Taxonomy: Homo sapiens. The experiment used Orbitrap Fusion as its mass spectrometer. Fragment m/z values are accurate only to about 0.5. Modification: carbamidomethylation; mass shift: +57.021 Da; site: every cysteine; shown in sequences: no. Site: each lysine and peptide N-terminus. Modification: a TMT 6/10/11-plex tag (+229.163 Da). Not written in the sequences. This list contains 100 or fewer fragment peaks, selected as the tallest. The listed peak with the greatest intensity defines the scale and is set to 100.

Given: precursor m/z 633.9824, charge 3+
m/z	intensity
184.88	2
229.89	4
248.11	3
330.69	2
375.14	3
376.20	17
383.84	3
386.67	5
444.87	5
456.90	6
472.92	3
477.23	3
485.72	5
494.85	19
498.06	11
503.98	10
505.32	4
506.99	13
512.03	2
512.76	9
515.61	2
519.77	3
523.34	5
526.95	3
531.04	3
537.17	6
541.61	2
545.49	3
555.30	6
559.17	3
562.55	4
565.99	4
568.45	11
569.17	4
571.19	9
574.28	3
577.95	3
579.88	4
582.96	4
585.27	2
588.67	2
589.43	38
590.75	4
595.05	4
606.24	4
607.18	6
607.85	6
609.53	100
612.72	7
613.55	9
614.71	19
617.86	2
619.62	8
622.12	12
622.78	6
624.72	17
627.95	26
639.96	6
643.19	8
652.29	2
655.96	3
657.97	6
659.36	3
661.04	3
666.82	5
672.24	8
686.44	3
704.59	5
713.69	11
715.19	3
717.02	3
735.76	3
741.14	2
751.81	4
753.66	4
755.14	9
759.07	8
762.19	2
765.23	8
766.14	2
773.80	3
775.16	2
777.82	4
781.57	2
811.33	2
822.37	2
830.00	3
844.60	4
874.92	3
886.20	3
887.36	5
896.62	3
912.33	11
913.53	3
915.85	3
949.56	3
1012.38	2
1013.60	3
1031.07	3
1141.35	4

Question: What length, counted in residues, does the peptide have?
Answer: The peptide is 11 residues long.

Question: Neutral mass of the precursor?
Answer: The neutral mass is 1898.925 Da, from (m/z − 1.00728) × 3.

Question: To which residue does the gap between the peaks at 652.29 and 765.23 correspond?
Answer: Peak-to-peak difference 112.94; matches leucine or isoleucine (L/I), residue mass 113.08.

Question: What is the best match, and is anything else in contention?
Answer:
1. QFM[+15.9949]IFTQSS[+79.9663]EK (0.95)

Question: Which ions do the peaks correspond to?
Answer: {"376.20": "y1", "494.85": "y6 2+", "498.06": "b6-H2O 2+", "506.99": "b6 2+", "568.45": "y7 2+", "571.19": "b7 2+", "574.28": "y3-H3PO4", "614.71": "b8 2+", "624.72": "y8 2+", "627.95": "prec-H2O 3+", "652.29": "b3", "672.24": "y3", "713.69": "b10-H3PO4 2+", "759.07": "y4", "765.23": "b4", "766.14": "b4 iso1", "887.36": "y5", "912.33": "b5"}

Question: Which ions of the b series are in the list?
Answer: b3, b4, b5, b6, b7 and b8.